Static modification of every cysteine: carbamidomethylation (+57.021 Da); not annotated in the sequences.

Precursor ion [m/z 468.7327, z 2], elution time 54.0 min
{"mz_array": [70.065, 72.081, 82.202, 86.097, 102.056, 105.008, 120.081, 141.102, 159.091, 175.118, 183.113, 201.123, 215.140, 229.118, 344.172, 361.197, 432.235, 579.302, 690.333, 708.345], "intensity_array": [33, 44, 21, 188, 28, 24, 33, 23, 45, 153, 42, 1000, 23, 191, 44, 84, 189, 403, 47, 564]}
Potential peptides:
1. DLEFAWR | 0.99
Mods: none; Molecular formula: C44H61N11O12; Monoisotopic mass: 935.4501 Da; Intensity explained: 93%; Protein: Bifunctional purine biosynthesis protein PurH (purH, A0A9R0NRI4); Protein positions: 412-418; Precursor neutral mass: 935.451 Da; Order taken from the database: D1-L2
Marked peaks: 86.10 -> imm L/I, 102.06 -> imm E, 120.08 -> imm F, 159.09 -> imm W, 175.12 -> y1, 201.12 -> a2, 229.12 -> b2, 344.17 -> y2-17, 361.20 -> y2, 432.24 -> y3, 579.30 -> y4, 690.33 -> y5-18, 708.35 -> y5

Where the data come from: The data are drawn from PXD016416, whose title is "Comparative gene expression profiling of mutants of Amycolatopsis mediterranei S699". This one is from Amycolatopsis mediterranei S699. Recorded for this sample: material: cells. Digestion of the proteins employed trypsin. Acquired on Q Exactive.